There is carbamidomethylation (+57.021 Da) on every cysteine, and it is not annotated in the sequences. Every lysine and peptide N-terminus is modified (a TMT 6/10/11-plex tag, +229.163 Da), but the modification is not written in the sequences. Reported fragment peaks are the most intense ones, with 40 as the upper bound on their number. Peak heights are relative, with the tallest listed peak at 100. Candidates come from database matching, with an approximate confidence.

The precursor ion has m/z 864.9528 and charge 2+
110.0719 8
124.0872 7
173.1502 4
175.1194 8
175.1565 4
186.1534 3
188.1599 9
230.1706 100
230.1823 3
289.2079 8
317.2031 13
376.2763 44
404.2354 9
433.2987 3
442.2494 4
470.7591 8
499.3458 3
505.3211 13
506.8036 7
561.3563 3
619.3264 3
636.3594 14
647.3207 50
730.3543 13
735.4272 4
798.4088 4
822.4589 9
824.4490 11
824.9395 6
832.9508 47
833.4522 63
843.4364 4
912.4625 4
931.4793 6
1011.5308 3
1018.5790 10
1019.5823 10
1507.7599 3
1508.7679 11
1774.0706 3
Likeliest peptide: SSQDM[+15.9949]LSVMEK
Confidence: 0.99
Mods: oxidation on M5
Calculated mass: 1727.8840 Da
Explained intensity: 77%
Backbone bonds with an ion: 8 of 10
From protein: Plasma protease C1 inhibitor (Serping1, P97290)
Species: Mus musculus
Labelled peaks: whole tag at 230.17 | a1 at 289.21 | b1 at 317.20 | y1 at 376.28 | b2 at 404.24 | y2 at 505.32 | a4 at 619.33 | y3 at 636.36 | b4 at 647.32 | b5-CH4SO at 730.35 | y4 at 735.43 | y5 at 822.46 | parent-CH4SO 2+ at 832.95 | parent-CH4SO 2+ isotope at 833.45 | b6-CH4SO at 843.44 | y7-CH4SO at 1018.58 | y7-CH4SO isotope at 1019.58

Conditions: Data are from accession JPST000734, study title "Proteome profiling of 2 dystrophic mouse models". Sample from Mus musculus. Sample details: strain: C57BL/6 background; material: tibialis anterior muscle; health: mixed: healthy and Duchenne muscular dystrophy models; time: 16 weeks of age; multiplexed genotypes: wild type, mdx, mdx52 (3 mice each); fraction: IEF fraction 40. The peptides come from proteins digested with trypsin. The instrument in this experiment was Q Exactive; ions were fragmented by HCD.